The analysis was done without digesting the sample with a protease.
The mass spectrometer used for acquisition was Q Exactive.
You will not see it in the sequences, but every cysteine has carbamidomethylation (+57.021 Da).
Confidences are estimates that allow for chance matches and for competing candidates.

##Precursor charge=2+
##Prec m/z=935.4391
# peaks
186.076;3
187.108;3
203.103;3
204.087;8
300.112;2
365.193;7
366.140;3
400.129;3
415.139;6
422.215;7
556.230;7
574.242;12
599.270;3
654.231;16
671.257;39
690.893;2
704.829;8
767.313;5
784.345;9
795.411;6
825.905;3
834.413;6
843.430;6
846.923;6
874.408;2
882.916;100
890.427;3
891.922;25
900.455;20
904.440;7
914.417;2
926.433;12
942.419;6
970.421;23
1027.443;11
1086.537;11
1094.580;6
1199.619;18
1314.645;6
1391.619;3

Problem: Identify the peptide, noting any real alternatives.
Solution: [Gln->pyro-Glu]-QQCRDLWGPGARVAADS [0.99]

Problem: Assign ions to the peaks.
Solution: 843.43 (y9+); 900.46 (y10+); 1086.54 (y11+); 1199.62 (y12+); 1314.65 (y13+); 400.13 (b3+); 556.23 (b4+); 671.26 (b5+); 784.35 (b6+); 970.42 (b7+); 1027.44 (b8+); 704.83 (b12++); 882.92 (b16++); 654.23 (b5-NH3+); 767.31 (b6-NH3+); 1391.62 (b12-NH3+); 874.41 (b16-NH3++); 926.43 (precursor-H2O++)

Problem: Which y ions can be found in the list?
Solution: y9, y10, y11, y12 and y13.